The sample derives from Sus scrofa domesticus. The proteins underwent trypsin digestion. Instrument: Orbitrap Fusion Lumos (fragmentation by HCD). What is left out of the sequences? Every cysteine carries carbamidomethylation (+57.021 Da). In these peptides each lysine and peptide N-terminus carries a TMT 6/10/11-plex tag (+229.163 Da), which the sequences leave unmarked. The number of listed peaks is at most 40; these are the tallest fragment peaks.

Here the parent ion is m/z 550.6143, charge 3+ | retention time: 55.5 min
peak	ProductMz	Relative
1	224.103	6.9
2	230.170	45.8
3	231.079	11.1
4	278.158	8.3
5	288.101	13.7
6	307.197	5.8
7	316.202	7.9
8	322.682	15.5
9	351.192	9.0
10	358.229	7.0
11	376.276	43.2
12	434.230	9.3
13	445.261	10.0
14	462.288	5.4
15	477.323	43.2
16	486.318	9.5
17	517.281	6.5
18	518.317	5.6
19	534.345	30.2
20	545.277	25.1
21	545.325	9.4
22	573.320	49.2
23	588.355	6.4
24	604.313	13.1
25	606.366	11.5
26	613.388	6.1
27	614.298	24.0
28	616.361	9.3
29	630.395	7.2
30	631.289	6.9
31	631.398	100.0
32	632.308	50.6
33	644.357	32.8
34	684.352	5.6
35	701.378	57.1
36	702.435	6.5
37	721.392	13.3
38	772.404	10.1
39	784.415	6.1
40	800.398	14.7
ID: EGESPAEN(deam)ETK
Match confidence: confident, 99%
Other contenders: none in contention
Formula: C63[13C]8H114N14[15N]2O28
Theoretical neutral mass: 1648.8198 Da
Intensity explained: 41%
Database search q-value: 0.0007
Neutral mass: 1648.821 Da
Residues whose order the peaks leave open: E1-E3, P5-A6
Annotation:
| m/z | ion |
|---|---|
| 376.276 | y1 |
| 477.323 | y2 |
| 606.366 | y3 |
| 721.392 | y4 |
| 545.277 | b3 |
| 632.308 | b4 |
| 800.398 | b6 |
| 588.355 | y3-H2O |
| 614.298 | b4-H2O |
| 517.281 | a3 |
| 604.313 | a4 |
| 772.404 | a6 |
| 230.170 | cleaved tag |